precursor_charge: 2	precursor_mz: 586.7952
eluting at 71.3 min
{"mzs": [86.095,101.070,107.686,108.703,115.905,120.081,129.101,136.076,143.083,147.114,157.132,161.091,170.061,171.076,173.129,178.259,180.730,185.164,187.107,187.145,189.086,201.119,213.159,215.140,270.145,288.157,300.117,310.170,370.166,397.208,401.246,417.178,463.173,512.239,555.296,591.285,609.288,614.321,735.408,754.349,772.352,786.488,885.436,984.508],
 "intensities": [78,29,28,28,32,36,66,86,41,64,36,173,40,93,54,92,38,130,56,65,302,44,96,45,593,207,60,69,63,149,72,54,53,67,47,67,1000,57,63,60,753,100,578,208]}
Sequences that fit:
1) TSVLYPDSYK, near certain, 99%
Mods: none
Precursor error: -0.2 ppm
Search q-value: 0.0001
Precursor neutral mass: 1171.576 Da
Interpreted peaks: 86.095 [L/I immonium] | 129.101 [y1-H2O+] | 136.076 [Y immonium] | 147.114 [y1+] | 161.091 [a2+] | 171.076 [b2-H2O+] | 185.164 [int(VL-CO)] | 187.107 [int(SV)] | 189.086 [b2+] | 213.159 [int(VL)] | 270.145 [b3-H2O+] | 288.157 [b3+] | 300.117 [int(PDS)] | 310.170 [y2+] | 397.208 [y3+] | 401.246 [b4+] | 512.239 [y4+] | 591.285 [y5-H2O+] | 609.288 [y5+] | 754.349 [y6-H2O+] | 772.352 [y6+] | 885.436 [y7+] | 984.508 [y8+]

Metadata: Conditions of this sample: organism: Saccharomyces cerevisiae. Enzyme used for proteolysis: trypsin. The technique used to fragment the peptides was HCD.